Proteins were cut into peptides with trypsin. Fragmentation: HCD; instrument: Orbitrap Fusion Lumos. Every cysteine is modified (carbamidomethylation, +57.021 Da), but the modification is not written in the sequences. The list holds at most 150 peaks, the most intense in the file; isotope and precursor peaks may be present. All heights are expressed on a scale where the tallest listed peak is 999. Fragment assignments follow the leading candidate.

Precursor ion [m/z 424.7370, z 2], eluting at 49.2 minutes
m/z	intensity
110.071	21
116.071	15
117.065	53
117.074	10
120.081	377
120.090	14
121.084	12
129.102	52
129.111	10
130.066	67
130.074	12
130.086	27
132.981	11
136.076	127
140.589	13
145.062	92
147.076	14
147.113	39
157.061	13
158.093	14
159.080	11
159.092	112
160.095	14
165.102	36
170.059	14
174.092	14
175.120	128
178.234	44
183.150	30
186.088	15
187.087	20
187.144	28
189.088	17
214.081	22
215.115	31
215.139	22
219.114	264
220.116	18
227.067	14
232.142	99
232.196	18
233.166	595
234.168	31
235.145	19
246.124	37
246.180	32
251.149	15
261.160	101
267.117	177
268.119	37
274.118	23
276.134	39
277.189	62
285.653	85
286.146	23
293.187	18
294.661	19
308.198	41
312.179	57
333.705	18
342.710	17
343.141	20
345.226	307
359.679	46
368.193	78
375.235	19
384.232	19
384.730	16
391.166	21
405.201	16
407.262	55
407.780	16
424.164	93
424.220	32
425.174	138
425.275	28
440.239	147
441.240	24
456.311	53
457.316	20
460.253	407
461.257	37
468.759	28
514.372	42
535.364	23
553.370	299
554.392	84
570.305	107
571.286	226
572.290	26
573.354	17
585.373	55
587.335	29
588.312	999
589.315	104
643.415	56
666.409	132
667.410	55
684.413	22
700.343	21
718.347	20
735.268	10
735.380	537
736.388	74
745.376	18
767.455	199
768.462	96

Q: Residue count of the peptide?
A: Number of residues: 7.

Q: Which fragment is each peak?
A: y1 +R at 175.120, y2 +G at 232.142, y3 +L at 345.226, y4 +D at 460.253, y5 +Q at 588.312, y5++ at 294.661, y6 +F at 735.380, y6++ at 368.193, b2 +LF at 261.160, y1-NH3 at 158.093, y2-NH3 at 215.115, y5-H2O at 570.305, y5-NH3 at 571.286, y5-H2O++ at 285.653, y5-NH3++ at 286.146, y6-NH3 at 718.347, y6-NH3++ at 359.679, a2 at 233.166, internal FQ at 276.134, immonium F at 120.081, immonium F isotope at 121.084, a2 isotope at 234.168, y4 isotope at 461.257, y5-NH3 isotope at 572.290, y5 isotope at 589.315, y6 isotope at 736.388

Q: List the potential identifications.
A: LFQDLGR (prob. 0.99)

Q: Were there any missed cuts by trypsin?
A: Zero missed sites.

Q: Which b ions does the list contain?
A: b2.

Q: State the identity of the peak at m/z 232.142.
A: Peak at m/z 232.142, assigned y2: the last 2 residues (GR), charge 1+.